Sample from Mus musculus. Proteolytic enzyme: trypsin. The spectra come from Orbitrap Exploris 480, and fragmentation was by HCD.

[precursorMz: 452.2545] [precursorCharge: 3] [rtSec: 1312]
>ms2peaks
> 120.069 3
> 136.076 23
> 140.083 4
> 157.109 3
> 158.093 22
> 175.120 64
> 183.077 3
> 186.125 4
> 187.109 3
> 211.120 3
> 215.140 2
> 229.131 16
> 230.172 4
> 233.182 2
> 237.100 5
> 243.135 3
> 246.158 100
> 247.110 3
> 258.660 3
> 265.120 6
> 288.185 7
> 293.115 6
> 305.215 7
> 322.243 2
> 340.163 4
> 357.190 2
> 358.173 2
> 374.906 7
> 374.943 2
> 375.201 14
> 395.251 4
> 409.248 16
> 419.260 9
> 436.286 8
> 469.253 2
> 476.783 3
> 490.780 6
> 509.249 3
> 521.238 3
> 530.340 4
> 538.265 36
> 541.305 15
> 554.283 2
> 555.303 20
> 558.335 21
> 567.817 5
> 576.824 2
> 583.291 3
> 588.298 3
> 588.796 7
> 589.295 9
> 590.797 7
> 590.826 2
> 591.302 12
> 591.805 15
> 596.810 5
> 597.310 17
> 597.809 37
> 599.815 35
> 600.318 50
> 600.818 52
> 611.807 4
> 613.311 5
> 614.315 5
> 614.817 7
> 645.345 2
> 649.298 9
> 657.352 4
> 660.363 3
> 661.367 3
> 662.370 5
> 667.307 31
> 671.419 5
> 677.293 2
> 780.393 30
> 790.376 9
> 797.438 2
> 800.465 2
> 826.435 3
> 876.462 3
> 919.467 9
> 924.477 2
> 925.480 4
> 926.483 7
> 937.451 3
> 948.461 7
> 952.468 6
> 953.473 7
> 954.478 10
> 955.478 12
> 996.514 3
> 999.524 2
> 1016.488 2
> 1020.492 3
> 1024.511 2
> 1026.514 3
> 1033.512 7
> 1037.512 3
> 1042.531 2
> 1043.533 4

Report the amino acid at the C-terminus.
R = arginine.

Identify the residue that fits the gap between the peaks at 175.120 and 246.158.
The gap amounts to 71.038; the matching residue is alanine (A) at residue mass 71.037.

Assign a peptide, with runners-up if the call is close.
{"[TMTpro]-NRLEYEAR": "99%"}

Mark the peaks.
y1+ (175.120), y2+ (246.158), y3+ (375.201), y4+ (538.265), y5+ (667.307), y6+ (780.393), b1+ (419.260), b2++ (288.185), b4++ (409.248), b5++ (490.780), b6++ (555.303), b7++ (590.826), y1-H2O+ (157.109), y1-NH3+ (158.093), y2-NH3+ (229.131), y3-H2O+ (357.190), y3-NH3+ (358.173), y4-NH3+ (521.238), y5-H2O+ (649.298), y7-NH3+ (919.467), b2-NH3+ (558.335), b3-NH3+ (671.419), b4-NH3+ (800.465), int LE-CO (215.140), int LE (243.135), int EY-CO (265.120), int EY (293.115), imm(Y) (136.076), cleaved tag (305.215)

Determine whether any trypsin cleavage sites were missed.
1 in total, after R2.